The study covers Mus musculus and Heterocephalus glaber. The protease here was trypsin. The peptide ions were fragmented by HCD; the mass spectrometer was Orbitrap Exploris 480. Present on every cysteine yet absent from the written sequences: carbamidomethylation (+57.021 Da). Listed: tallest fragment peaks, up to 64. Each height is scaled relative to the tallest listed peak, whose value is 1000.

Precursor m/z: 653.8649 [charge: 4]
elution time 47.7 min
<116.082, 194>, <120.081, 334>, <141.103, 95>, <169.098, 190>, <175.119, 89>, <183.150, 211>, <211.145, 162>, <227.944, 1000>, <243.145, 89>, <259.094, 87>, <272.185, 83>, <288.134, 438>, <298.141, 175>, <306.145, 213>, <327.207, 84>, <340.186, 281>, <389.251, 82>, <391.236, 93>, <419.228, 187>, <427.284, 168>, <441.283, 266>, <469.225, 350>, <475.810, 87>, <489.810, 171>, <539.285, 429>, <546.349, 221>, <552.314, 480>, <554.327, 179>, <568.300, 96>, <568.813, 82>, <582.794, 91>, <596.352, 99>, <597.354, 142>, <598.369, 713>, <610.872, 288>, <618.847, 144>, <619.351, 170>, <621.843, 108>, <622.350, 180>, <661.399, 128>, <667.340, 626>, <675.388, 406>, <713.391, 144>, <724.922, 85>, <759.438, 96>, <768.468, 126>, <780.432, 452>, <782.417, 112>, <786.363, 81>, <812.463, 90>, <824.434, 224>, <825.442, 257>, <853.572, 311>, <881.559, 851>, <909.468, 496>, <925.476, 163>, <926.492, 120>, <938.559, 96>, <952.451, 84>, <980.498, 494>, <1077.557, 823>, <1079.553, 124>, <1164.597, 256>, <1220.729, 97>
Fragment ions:
141.103 → internal PA-CO
169.098 → internal PA
175.119 → y1
183.150 → internal IP-CO
211.145 → internal IP
259.094 → internal EE
298.141 → internal PAE
340.186 → internal PLE
389.251 → y3
441.283 → b8++
489.810 → b9++
539.285 → y9++
546.349 → b10++
552.314 → y4
568.300 → internal PLEEV
582.794 → y10++
598.369 → b5
610.872 → b11++
667.340 → y5
675.388 → b12++
724.922 → b13++
759.438 → b14-H2O++
768.468 → b7
780.432 → y6
881.559 → b8
909.468 → y7
980.498 → y8
1077.557 → y9
1164.597 → y10
1220.729 → b11
Candidates:
* RLKAELGIPLEEVSPAEIDYITR [firm, 99%]
Molecular formula: C117H194N30O37 | Theoretical neutral mass: 2611.4221 Da | Intensity explained: 58% | Backbone bonds with an ion: 16 of 22 | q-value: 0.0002 | Organism: Heterocephalus glaber | Order not fixed by the main ion series: R1-E5, L6-G7, I21-T22